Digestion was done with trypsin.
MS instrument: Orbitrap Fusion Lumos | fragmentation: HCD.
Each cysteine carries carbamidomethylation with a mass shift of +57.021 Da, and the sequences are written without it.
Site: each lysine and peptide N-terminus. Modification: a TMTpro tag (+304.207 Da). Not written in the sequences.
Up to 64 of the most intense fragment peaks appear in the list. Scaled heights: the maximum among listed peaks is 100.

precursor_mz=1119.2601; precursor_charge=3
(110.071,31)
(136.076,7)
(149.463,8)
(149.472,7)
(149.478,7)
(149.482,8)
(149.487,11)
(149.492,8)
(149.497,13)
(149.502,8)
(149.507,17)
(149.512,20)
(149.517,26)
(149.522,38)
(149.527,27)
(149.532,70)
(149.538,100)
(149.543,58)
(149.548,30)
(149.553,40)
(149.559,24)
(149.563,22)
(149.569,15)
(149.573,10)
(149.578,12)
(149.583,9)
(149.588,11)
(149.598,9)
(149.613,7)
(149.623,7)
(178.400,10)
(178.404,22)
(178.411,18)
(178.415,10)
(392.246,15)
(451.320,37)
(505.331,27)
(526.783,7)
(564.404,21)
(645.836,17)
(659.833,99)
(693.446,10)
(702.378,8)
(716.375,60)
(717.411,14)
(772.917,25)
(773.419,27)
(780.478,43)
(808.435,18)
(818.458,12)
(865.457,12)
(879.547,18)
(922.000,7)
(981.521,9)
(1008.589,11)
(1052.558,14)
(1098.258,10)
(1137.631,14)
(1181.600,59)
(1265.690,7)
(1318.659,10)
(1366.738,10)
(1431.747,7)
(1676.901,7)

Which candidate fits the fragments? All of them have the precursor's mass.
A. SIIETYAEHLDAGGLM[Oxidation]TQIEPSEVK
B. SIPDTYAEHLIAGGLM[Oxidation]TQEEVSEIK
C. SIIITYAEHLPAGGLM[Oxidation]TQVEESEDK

Candidate B.

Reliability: very strong, 99%
Marked peaks:
immonium H	110.071
immonium Y	136.076
b1	392.246
y1	451.320
b2	505.331
y2	564.404
b9^2+	659.833
y3	693.446
b10^2+	716.375
b4	717.411
b11^2+	772.917
b11^2+ iso1	773.419
y4	780.478
b12^2+	808.435
b5	818.458
b14^2+	865.457
y5	879.547
b15^2+	922.000
b6	981.521
y6	1008.589
b7	1052.558
y7	1137.631
b8	1181.600
y8	1265.690
b9	1318.659
y9	1366.738
b10	1431.747
y13-64	1676.901